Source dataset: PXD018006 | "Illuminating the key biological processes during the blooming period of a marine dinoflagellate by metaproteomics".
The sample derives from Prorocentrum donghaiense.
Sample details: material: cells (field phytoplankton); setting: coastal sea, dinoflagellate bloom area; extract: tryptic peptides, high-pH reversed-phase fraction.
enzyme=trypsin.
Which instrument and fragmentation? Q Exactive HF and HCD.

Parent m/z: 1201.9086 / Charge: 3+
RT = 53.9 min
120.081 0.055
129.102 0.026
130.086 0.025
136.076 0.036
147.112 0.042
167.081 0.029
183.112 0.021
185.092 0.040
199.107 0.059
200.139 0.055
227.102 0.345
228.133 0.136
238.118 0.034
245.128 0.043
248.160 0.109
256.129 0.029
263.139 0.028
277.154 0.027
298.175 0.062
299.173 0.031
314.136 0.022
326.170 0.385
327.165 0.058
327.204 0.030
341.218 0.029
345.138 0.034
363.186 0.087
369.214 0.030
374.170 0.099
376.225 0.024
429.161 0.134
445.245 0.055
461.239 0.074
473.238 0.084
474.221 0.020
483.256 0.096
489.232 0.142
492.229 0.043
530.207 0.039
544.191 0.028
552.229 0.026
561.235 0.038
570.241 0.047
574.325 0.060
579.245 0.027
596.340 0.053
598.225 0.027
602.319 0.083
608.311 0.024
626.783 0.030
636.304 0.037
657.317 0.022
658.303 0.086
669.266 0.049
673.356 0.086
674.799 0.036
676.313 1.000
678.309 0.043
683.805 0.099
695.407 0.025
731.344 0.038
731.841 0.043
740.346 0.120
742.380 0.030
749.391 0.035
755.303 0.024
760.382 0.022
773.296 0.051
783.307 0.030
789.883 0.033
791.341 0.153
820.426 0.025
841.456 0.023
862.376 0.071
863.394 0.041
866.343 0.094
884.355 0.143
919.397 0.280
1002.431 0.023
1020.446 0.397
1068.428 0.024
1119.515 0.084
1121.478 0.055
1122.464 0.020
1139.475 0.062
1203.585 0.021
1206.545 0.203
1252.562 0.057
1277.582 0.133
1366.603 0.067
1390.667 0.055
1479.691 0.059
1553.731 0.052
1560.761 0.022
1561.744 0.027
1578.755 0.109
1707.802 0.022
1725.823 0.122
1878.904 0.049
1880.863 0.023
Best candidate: EMAAHAEGSPSALNIVFPEVYLASVTGADPSEDTK (prob. 98%)
Mods: none
Chemical formula: C157H243N39O56S
Cleavages seen: 21 of 34
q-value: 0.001
Neutral mass: 3602.704 Da
Peak annotations: 120.081 is immonium F | 129.102 is y1-H2O | 130.086 is y1-NH3 | 136.076 is immonium Y | 147.112 is y1 | 167.081 is internal-SP-H2O | 185.092 is internal-SP | 199.107 is internal-PE-CO | 200.139 is internal-LN-CO | 227.102 is internal-PE | 228.133 is internal-LN | 238.118 is internal-PSA-H2O | 245.128 is internal-FP | 248.160 is y2 | 256.129 is internal-PSA | 263.139 is internal-VY | 277.154 is internal-YL | 299.173 is internal-ALN | 314.136 is internal-PSE | 326.170 is internal-PEV | 327.204 is internal-NIV | 341.218 is internal-LNI | 345.138 is internal-AEGS | 363.186 is y3 | 369.214 is internal-PSAL | 374.170 is internal-FPE | 376.225 is internal-VYL | 429.161 is internal-DPSE | 473.238 is internal-VFPE | 474.221 is y4-H2O | 483.256 is internal-PSALN | 489.232 is internal-PEVY | 492.229 is y4 | 530.207 is internal-PSEDT | 561.235 is b12-H2O^2 | 570.241 is b12^2 | 596.340 is internal-PSALNI | 602.319 is internal-PEVYL | 626.783 is b13^2 | 658.303 is y6-H2O | 673.356 is internal-PEVYLA | 674.799 is b14-H2O^2 | 676.313 is y6 | 683.805 is b14^2 | 731.344 is b15-H2O^2 | 731.841 is b15-H2O^2 iso1 | 740.346 is b15^2 | 789.883 is b16^2 | 791.341 is y7 | 862.376 is y8 | 866.343 is b9-H2O | 884.355 is b9 | 919.397 is y9 | 1002.431 is y10-H2O | 1020.446 is y10 | 1119.515 is y11 | 1139.475 is b12 | 1206.545 is y12 | 1252.562 is b13 | 1277.582 is y13 | 1366.603 is b14 | 1390.667 is y14 | 1479.691 is b15 | 1553.731 is y15 | 1578.755 is b16 | 1707.802 is b17-H2O | 1725.823 is b17 | 1878.904 is y18